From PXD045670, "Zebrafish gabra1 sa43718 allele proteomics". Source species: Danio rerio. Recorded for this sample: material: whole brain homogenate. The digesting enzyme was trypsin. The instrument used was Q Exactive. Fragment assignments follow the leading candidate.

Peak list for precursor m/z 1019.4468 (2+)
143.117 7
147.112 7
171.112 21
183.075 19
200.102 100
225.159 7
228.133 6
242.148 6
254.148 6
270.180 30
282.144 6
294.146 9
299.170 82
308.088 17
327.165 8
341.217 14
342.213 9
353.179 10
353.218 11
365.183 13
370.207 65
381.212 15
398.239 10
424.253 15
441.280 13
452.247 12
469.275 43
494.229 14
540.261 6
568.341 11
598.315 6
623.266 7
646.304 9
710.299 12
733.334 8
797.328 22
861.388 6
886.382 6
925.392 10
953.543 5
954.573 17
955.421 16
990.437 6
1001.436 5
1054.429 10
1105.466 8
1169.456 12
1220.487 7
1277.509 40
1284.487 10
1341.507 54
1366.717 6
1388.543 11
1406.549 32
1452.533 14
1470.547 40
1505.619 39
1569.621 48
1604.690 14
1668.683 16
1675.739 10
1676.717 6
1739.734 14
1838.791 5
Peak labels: y1 +K = 147.112, y2 +M[+15.9949] = 294.146, y3 +A = 365.183, y4 +E = 494.229, y5 +E = 623.266, y6 +S = 710.299, y7 +S = 797.328, y8 +Q = 925.392, y9 +E = 1054.429, y10 +D = 1169.456, y11 +D = 1284.487, y12 +G = 1341.507, y13 +E = 1470.547, y14 +V = 1569.621, y15 +V = 1668.683, y16 +A = 1739.734, y17 +V = 1838.791, b2 +AQ = 200.102, b3 +V = 299.170, b4 +A = 370.207, b5 +V = 469.275, b6 +V = 568.341, y6-64 = 646.304, y7-64 = 733.334, y8-64 = 861.388, y9-64 = 990.437, y10-64 = 1105.466, y11-64 = 1220.487, y12-64 = 1277.509, y13-64 = 1406.549, y13-18 = 1452.533, y14-64 = 1505.619, y15-64 = 1604.690, b2-17 = 183.075, b3-17 = 282.144, b4-17 = 353.179, b5-17 = 452.247, a4 = 342.213, a5 = 441.280, internal-VA-28 = 143.117, internal-VA = 171.112, internal-QV = 228.133, internal-VAV = 270.180, internal-QVAV = 398.239
Best match: AQVAVVEGDDEQSSEEAM[+15.9949]K - 0.99
Formula: C81H132N22O37S | Monoisotopic mass: 2036.8844 Da | Intensity explained: 83% | Bonds covered: 17 of 18 | Source protein: Villin-1 (vil1, F1QVU3) | Location: 207-225 | Organism: Danio rerio | Measured neutral mass: 2036.879 Da | Residues the ladder does not order: A1-Q2